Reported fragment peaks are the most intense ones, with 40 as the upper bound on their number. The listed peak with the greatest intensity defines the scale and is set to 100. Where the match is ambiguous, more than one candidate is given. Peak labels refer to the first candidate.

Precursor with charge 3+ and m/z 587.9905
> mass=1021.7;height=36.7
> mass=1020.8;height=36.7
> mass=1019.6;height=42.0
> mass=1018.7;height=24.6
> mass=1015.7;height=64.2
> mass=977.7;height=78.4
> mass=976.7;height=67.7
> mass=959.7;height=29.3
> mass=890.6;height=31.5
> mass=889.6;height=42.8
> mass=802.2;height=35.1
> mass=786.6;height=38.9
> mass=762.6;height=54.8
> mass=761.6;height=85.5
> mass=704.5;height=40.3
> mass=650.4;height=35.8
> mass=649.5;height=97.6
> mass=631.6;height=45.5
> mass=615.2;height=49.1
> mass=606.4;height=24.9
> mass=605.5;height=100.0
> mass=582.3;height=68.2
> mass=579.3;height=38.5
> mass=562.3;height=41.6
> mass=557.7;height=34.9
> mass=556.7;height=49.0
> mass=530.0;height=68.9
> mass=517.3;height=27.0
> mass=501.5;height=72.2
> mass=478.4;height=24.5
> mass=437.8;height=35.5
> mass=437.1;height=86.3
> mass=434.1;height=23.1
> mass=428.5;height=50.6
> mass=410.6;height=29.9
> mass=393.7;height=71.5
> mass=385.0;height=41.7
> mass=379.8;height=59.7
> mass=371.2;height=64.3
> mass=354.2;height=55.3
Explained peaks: 371.2: y3 | 605.5: y5 | 704.5: y6 | 761.6: y7 | 889.6: y8 | 976.7: y9 | 562.3: b3 | 649.5: b4 | 786.6: b5 | 501.5: b7^2 | 530.0: b8^2 | 579.3: b9^2 | 615.2: b10^2 | 517.3: y4-NH3 | 582.3: parent-H2O^3 | 606.4: y5 iso1 | 650.4: b4 iso1 | 762.6: y7 iso1
Sequences that fit:
#1 (+304.21)-LSGSHSQGVAYPVR - firm
Elemental formula: C71[13C]7H125N21[15N]2O23
Precursor error: +0.1 ppm
Intensity explained: 51%
Bond coverage: 9 of 13
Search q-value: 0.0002
From protein: Basement membrane-specific heparan sulfate proteoglycan core protein (HSPG2, P98160)
Taxon: Homo sapiens
Precursor neutral mass: 1760.950 Da
Order not fixed by the main ion series: L1-G3, P12-R14

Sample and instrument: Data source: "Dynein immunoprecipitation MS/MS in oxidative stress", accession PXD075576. Sample from Homo sapiens. Digest: trypsin. Spectra from Orbitrap Eclipse, fragmentation method HCD. Expect fragment mass errors of up to 0.5 m/z.